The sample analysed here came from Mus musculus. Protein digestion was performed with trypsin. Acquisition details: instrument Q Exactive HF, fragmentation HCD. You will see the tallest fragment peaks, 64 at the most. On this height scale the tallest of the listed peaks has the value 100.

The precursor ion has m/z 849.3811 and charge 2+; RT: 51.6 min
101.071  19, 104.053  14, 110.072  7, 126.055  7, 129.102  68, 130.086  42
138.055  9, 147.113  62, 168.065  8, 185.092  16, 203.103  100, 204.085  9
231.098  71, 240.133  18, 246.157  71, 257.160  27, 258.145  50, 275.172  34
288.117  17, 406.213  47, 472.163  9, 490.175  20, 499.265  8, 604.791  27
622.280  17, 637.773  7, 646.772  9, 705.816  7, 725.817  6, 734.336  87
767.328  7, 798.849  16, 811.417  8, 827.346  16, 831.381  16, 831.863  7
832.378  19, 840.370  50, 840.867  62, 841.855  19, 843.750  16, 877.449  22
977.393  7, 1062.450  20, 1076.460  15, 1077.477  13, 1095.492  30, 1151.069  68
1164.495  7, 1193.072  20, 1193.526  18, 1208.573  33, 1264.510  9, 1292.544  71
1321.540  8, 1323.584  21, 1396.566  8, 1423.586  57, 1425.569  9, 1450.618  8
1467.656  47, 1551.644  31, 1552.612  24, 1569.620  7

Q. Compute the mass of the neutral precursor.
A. From (m/z − 1.00728) × 2 we get 1696.748 Da.

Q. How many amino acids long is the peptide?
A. Peptide length = 15 residues.

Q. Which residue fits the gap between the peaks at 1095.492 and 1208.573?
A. A gap of 113.081 fits leucine or isoleucine (L/I), residue mass 113.084.

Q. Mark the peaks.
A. 101.071 [imm. Q], 104.053 [imm. M], 129.102 [y1-H2O], 130.086 [y1-NH3], 147.113 [y1], 203.103 [a2], 231.098 [b2], 257.160 [y2-H2O], 258.145 [y2-NH3], 275.172 [y2], 288.117 [b3], 406.213 [y3], 472.163 [b5-H2O], 490.175 [b5], 604.791 [y10(2+)], 622.280 [y5], 637.773 [b12-H2O(2+)], 646.772 [b12(2+)], 705.816 [y12(2+)], 725.817 [y13-NH3(2+)], 734.336 [y13(2+)], 767.328 [b14-H2O(2+)], 798.849 [y14(2+)], 840.370 [prec-H2O(2+)], 840.867 [prec-NH3(2+)], 877.449 [y7], 977.393 [b9], 1076.460 [b10], 1077.477 [y9-H2O], 1095.492 [y9], 1208.573 [y10], 1292.544 [b12], 1323.584 [y11], 1423.586 [b13], 1450.618 [y13-NH3], 1467.656 [y13], 1551.644 [b14]

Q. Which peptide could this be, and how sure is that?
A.
1. TEGSDLCDRVSEMQK | 0.99

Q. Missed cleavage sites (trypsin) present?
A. It contains 1, located after R9.

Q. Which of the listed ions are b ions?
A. b2, b3, b5, b9, b10, b12, b13 and b14.

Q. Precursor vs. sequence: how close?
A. Theory gives m/z 849.3771; the error is then +4.7 ppm.

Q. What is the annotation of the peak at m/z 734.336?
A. The ion at m/z 734.336 is y13(2+), corresponding to the last 13 residues (GSDLCDRVSEMQK), charge 2+.